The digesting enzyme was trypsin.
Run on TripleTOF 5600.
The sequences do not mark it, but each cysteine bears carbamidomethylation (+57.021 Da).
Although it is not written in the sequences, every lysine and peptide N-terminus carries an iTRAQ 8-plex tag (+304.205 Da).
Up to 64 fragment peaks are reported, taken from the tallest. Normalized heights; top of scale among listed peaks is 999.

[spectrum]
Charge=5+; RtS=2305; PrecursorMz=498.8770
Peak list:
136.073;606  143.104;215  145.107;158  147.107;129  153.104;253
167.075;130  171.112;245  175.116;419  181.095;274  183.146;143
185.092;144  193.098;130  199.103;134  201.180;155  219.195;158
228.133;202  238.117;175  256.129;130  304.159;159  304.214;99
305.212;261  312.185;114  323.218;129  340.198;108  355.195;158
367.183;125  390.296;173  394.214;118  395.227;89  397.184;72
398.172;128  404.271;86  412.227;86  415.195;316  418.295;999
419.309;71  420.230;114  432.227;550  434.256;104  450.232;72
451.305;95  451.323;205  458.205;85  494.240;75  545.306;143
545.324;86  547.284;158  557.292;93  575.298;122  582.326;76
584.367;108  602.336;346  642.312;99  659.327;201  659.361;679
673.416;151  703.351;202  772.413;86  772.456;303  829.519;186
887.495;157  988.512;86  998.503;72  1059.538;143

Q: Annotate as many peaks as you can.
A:
175.12 → y1
228.13 → AVG internal
238.12 → PSA-H2O internal
256.13 → PSA internal
304.16 → y2
305.21 → intact tag
355.20 → PSAV internal
390.30 → a1
415.20 → y3-NH3
418.30 → b1
432.23 → y3
545.31 → y4
584.37 → b3-H2O
602.34 → y5
642.31 → y6-NH3
673.42 → b4
829.52 → b6
988.51 → y9
1059.54 → y10

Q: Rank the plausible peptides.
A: IPSAVGYQPTLATDLGGLQER (99%)

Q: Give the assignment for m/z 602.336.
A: m/z: 602.336 | Ion: y5 | Description: the last 5 residues (GLQER), charge 1+